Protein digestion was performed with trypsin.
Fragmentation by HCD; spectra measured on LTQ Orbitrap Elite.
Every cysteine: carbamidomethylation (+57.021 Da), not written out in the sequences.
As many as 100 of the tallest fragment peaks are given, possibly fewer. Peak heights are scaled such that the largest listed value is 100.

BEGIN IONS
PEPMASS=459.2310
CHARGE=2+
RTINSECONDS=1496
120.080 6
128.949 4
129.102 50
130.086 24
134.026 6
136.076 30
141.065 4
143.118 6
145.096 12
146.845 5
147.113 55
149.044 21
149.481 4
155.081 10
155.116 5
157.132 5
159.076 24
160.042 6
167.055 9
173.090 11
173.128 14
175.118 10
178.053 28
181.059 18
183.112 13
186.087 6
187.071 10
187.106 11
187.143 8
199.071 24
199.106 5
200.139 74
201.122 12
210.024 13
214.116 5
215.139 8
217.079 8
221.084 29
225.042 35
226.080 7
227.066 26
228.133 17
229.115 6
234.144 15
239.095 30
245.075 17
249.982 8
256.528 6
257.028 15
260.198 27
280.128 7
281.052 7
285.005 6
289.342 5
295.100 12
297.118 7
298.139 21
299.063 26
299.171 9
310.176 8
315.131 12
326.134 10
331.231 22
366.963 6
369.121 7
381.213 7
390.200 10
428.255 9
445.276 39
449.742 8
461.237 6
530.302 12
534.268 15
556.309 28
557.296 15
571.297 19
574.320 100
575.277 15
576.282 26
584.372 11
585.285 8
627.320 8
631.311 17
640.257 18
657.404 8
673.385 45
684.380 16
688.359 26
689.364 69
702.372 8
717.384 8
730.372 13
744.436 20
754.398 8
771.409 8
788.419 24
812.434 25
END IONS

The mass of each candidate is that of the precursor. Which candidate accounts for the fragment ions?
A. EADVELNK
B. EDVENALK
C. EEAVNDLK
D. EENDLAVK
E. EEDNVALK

B; EDVENALK. b and y ions matched to peaks: 3 for A, 8 for B, 3 for C, 2 for D and 4 for E.

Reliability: 99%
Peak assignments:
129.10,y1-H2O
130.09,y1-NH3
147.11,y1
217.08,a2
227.07,b2-H2O
245.08,b2
260.20,y2
297.12,internal ENA-H2O
299.17,internal NAL
315.13,internal ENA
326.13,b3-H2O
331.23,y3
428.26,y4-NH3
445.28,y4
556.31,y5-H2O
557.30,y5-NH3
574.32,y5
640.26,b6-H2O
673.39,y6
788.42,y7